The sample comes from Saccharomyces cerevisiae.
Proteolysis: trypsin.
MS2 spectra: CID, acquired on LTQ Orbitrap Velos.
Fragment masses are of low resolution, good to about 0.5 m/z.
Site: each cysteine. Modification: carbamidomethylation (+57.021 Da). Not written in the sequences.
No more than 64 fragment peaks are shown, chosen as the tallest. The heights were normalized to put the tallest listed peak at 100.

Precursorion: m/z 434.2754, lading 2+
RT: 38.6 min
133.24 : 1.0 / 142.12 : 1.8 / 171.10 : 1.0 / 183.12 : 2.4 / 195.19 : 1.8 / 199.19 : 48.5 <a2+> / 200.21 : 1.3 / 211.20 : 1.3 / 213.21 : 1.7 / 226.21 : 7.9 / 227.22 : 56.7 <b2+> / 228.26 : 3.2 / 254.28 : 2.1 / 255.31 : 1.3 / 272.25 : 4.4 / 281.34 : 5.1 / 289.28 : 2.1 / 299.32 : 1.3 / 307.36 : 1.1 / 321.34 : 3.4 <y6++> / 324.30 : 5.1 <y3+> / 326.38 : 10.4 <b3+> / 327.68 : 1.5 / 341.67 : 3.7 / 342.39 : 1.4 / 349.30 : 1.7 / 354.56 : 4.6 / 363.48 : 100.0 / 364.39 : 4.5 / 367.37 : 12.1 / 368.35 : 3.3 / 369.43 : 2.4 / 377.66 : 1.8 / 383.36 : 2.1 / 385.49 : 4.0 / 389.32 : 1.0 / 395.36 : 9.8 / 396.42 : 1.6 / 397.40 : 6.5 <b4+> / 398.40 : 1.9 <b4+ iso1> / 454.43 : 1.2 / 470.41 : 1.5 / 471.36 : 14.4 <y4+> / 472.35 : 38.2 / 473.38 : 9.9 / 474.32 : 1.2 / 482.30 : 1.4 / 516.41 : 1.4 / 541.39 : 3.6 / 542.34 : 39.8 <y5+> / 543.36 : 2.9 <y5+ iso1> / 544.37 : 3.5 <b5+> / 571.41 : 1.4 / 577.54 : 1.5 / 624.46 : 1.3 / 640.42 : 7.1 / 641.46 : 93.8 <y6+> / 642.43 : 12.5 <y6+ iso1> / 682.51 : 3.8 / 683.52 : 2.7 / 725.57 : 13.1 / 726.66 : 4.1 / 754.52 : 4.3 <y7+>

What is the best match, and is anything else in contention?
LLVAFGNK[Label:13C(6)]
Reliability: high, 95%

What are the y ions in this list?
y3, y4, y5, y6 and y7.

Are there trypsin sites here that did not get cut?
The peptide contains none.

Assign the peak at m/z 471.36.
m/z 471.36 corresponds to y4+, i.e. the last 4 residues (FGNK), charge 1+.